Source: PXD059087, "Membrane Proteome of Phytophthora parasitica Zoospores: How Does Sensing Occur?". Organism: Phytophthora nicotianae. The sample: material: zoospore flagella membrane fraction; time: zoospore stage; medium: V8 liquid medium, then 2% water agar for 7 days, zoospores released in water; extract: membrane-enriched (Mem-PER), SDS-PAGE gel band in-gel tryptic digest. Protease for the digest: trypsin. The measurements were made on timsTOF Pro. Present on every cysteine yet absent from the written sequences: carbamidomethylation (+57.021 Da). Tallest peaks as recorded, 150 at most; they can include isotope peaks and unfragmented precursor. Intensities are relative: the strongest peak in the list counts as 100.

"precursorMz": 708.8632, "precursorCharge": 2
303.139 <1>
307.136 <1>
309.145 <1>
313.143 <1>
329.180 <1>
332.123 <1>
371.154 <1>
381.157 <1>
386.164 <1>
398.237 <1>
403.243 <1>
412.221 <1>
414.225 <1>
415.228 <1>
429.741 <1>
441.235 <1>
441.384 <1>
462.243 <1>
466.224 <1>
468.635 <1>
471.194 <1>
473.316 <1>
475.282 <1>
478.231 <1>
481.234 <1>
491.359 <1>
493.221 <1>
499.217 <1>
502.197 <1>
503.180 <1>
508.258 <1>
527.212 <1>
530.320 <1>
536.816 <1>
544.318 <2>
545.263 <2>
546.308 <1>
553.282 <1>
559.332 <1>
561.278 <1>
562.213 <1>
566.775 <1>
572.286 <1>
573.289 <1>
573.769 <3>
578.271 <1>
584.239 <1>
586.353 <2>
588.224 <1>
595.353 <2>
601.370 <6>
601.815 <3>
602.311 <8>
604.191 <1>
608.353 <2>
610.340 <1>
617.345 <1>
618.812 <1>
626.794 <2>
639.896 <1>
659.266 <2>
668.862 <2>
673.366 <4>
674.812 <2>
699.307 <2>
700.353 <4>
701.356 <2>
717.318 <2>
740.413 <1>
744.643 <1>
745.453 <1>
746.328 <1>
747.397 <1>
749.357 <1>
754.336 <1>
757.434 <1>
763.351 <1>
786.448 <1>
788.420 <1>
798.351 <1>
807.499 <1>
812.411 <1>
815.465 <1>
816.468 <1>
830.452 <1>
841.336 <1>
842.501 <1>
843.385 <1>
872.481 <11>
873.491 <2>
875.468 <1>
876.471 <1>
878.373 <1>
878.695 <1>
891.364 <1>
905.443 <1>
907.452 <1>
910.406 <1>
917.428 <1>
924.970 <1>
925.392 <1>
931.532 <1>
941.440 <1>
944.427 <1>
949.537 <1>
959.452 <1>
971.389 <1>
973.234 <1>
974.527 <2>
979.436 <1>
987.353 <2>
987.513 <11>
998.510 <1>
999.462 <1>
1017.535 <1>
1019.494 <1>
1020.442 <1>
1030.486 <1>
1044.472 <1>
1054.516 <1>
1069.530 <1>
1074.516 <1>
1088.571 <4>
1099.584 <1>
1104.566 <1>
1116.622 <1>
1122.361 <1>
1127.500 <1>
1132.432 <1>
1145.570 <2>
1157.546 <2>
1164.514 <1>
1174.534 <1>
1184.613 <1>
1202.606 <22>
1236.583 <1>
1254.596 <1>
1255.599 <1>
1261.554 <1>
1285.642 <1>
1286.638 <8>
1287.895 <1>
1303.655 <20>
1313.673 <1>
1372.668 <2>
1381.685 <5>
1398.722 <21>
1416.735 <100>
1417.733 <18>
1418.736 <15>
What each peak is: [(1416.74, "p"), (1202.61, "y13"), (1303.66, "y14"), (1417.73, "p isotope"), (1418.74, "p 2nd isotope"), (872.48, "y9"), (987.51, "y10"), (1286.64, "y14-17"), (601.37, "y6"), (1088.57, "y11"), (700.35, "p-17^2+"), (601.82, "y13^2+"), (699.31, "b8-18"), (873.49, "y9 isotope"), (717.32, "b8"), (1145.57, "y12"), (1157.55, "b13"), (545.26, "b6"), (815.47, "y8"), (329.18, "b4"), (816.47, "y8 isotope"), (530.32, "y5"), (944.43, "b11"), (473.32, "y4"), (412.22, "b5-18"), (798.35, "b9-18"), (1184.61, "y13-18"), (1285.64, "y14-18")]
Sequences that fit:
  ITGGTDGDVAGNVIK (0.90)
PTMs: none
Elemental formula: C59H101N17O23
Theoretical neutral mass: 1415.7256 Da
Intensity explained: 62%
Backbone bonds with an ion: 12 of 14
Precursor neutral mass: 1415.712 Da